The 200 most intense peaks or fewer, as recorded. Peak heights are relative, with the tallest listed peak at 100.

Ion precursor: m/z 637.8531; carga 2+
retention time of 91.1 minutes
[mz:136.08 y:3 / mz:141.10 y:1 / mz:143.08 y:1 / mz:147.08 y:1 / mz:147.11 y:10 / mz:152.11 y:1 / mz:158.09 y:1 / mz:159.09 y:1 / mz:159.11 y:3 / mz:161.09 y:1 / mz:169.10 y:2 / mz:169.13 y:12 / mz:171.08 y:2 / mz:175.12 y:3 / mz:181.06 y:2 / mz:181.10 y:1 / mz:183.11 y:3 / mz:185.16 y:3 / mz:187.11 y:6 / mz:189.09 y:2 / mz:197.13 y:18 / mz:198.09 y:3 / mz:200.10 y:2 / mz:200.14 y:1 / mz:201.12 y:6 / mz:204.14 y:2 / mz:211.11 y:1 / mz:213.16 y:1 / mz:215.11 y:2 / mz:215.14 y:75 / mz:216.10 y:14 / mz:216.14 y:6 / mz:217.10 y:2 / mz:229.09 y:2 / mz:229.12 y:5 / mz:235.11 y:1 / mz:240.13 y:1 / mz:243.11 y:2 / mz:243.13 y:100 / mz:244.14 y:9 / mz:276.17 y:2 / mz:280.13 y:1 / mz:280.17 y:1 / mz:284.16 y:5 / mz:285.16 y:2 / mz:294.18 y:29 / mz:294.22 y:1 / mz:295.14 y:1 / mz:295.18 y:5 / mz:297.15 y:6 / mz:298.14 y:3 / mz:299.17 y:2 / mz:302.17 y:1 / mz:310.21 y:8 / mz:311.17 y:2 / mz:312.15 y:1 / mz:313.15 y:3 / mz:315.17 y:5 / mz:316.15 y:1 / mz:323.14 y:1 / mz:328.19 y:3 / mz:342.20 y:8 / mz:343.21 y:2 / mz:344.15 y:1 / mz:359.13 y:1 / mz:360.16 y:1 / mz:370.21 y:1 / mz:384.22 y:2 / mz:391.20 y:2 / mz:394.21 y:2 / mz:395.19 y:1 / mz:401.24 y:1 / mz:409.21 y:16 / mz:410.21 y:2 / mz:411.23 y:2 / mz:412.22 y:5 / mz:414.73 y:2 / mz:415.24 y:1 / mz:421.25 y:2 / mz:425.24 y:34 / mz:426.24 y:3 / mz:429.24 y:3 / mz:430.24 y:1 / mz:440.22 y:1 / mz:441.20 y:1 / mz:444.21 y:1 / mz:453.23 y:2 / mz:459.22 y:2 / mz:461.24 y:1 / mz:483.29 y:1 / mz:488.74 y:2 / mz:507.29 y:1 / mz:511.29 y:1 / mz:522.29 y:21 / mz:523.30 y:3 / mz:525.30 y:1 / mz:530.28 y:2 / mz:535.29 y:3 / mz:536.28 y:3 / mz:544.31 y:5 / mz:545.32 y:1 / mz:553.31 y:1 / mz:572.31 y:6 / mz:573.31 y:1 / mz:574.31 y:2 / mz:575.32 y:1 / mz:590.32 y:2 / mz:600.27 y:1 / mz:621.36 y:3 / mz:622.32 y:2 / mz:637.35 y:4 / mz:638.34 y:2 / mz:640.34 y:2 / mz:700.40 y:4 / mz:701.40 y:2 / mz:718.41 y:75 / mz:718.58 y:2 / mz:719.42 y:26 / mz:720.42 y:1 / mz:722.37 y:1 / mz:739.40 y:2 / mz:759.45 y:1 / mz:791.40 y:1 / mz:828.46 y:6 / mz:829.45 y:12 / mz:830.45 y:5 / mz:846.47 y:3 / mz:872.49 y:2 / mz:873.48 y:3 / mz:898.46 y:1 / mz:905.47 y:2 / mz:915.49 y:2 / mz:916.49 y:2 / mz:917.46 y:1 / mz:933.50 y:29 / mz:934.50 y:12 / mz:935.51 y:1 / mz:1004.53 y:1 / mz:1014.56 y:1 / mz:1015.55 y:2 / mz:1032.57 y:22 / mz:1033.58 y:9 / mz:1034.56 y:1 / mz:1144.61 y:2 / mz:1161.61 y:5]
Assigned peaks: y1+ = 147.11; y2+ = 294.18; y3+ = 409.21; y4+ = 522.29; y5+ = 621.36; y6+ = 718.41; y7+ = 846.47; y8+ = 933.50; y9+ = 1032.57; y10+ = 1161.61; b2+ = 243.13; b3+ = 342.20; b4+ = 429.24; y2-H2O+ = 276.17; y3-H2O+ = 391.20; y6-H2O+ = 700.40; y7-H2O+ = 828.46; y7-NH3+ = 829.45; y7-H2O++ = 414.73; y8-H2O+ = 915.49; y9-H2O+ = 1014.56; y9-NH3+ = 1015.55; y10-H2O++ = 572.31; b4-H2O+ = 411.23; a2+ = 215.14; int(VS-CO) = 159.11; int(VS-H2O) = 169.10; int(PV-CO) = 169.13; int(VL-CO) = 185.16; int(VS) = 187.11; int(PV) = 197.13; int(SQ-H2O) = 198.09; int(EV-CO) = 201.12; int(EV-H2O) = 211.11; int(VL) = 213.16; int(SQ) = 216.10; int(EV) = 229.12; int(VSQ-H2O) = 297.15; int(EVS-H2O) = 298.14; int(PVL) = 310.21; int(SQP) = 313.15; int(VSQ) = 315.17; int(EVS) = 316.15; int(VLD) = 328.19; int(VSQP) = 412.22; int(PVLD) = 425.24; int(EVSQ) = 444.21; a2+ iso1 = 216.14; int(SQ) iso1 = 217.10; b2+ iso1 = 244.14; y2+ iso1 = 295.18; b3+ iso1 = 343.21; y7-H2O++ iso1 = 415.24; int(PVLD) iso1 = 426.24; b4+ iso1 = 430.24; y4+ iso1 = 523.30; y6-H2O+ iso1 = 701.40; y6+ iso1 = 719.42; y6+ iso2 = 720.42; y7-NH3+ iso1 = 830.45; y8-H2O+ iso1 = 916.49; y8+ iso1 = 934.50; y8+ iso2 = 935.51; y9+ iso1 = 1033.58
Candidate sequences:
1. LEVSQPVLDFK (0.99)
Monoisotopic mass: 1273.6918 Da
Precursor error: -0.1 ppm
Intensity explained: 83%
Cleavages seen: 10 of 10

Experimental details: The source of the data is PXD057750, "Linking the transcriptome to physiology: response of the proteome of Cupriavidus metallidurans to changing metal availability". Taxon: Cupriavidus metallidurans CH34. The sample: medium: Tris-buffered mineral salt medium with sodium gluconate. enzyme=trypsin. Fragmentation by HCD; spectra measured on Orbitrap Exploris 480.